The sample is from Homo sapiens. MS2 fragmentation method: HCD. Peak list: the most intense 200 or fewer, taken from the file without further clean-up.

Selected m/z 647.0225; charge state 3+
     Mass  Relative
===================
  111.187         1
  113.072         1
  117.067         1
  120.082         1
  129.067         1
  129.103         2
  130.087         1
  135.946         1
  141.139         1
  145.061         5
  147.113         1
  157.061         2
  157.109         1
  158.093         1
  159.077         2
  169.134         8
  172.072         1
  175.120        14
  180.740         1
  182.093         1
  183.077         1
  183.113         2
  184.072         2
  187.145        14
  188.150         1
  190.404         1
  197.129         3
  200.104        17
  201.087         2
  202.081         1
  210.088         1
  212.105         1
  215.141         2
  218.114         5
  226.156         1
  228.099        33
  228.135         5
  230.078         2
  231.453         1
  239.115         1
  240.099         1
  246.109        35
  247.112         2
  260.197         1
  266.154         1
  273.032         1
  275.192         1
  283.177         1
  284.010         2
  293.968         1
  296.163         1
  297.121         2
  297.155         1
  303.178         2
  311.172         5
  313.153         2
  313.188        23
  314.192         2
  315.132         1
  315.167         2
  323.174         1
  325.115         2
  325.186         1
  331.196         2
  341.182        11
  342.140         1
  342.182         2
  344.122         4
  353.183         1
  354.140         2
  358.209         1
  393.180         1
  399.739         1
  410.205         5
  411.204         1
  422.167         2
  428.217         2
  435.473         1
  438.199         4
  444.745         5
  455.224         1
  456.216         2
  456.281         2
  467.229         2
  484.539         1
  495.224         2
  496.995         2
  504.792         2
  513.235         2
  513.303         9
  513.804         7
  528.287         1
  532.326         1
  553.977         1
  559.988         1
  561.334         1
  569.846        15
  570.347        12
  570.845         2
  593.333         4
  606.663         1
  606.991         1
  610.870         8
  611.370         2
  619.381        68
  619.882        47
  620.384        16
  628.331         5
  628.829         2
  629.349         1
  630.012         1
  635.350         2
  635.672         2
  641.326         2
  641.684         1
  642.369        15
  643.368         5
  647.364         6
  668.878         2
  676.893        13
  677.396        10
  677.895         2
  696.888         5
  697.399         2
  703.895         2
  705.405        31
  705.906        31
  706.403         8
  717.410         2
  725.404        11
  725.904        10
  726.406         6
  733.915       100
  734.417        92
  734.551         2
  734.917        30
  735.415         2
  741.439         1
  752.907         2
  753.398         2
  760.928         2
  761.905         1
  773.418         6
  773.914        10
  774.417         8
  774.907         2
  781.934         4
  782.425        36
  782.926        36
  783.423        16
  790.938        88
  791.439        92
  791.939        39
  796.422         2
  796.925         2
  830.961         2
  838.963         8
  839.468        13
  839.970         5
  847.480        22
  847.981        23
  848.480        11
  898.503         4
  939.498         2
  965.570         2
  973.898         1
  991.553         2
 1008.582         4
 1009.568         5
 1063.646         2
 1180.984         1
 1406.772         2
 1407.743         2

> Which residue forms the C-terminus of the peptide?
Arginine, i.e. R.

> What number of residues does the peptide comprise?
It contains 18 residues.

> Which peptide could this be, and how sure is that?
SGTLNGGDVINLRPNKQR
Certainty: confident, 99%
Close rivals: none

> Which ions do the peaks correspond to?
733.915 = y13++, 791.439 = y14++ isotope, 734.417 = y13++ isotope, 790.938 = y14++, 619.381 = y10++, 619.882 = y10++ isotope, 791.939 = y14++ 2nd isotope, 782.926 = y14-NH3++ isotope, 782.425 = y14-NH3++, 246.109 = b3+, 228.099 = b3-H2O+, 705.906 = y12++ isotope, 705.405 = y12++, 734.917 = y13++ 2nd isotope, 847.981 = y15++ isotope, 847.480 = y15++, 783.423 = y14-NH3++ 2nd isotope, 620.384 = y10++ 2nd isotope, 569.846 = y9++, 642.369 = y5+, 187.145 = int TL-CO, 175.120 = y1+, 676.893 = y11++, 839.468 = y15-NH3++ isotope, 570.347 = y9++ isotope, 341.182 = b4-H2O+, 725.404 = y13-NH3++, 848.480 = y15++ 2nd isotope, 725.904 = y13-NH3++ isotope, 677.396 = y11++ isotope, 513.303 = y8++, 838.963 = y15-NH3++, 706.403 = y12++ 2nd isotope, 610.870 = y10-NH3++, 513.804 = y8++ isotope, 726.406 = y13-NH3++ 2nd isotope, 643.368 = y5+ isotope, 228.135 = int LN, 218.114 = a3+, 696.888 = y12-NH3++, 839.970 = y15-NH3++ 2nd isotope, 145.061 = b2+, 1008.582 = y8-NH3+, 344.122 = int NGGD, 781.934 = y14-H2O++, 197.129 = int TL-H2O, 611.370 = y10-NH3++ isotope, 159.077 = int GT, 513.235 = b6-NH3+, 215.141 = int TL, 504.792 = y8-NH3++, 456.281 = y7++, 230.078 = int GGD, 677.895 = y11++ 2nd isotope, 303.178 = y2+, 735.415 = y13++ 3rd isotope, 247.112 = b3+ isotope, 570.845 = y9++ 2nd isotope, 561.334 = y9-NH3++, 455.224 = b5-H2O+, 528.287 = y4-NH3+, 158.093 = y1-NH3+, 399.739 = y6++, 117.067 = a2+, 157.109 = y1-H2O+, 212.105 = int PN, 188.150 = int TL-CO isotope, 172.072 = int NG

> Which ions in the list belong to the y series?
y1, y2, y5, y6, y7, y8, y9, y10, y11, y12, y13, y14 and y15.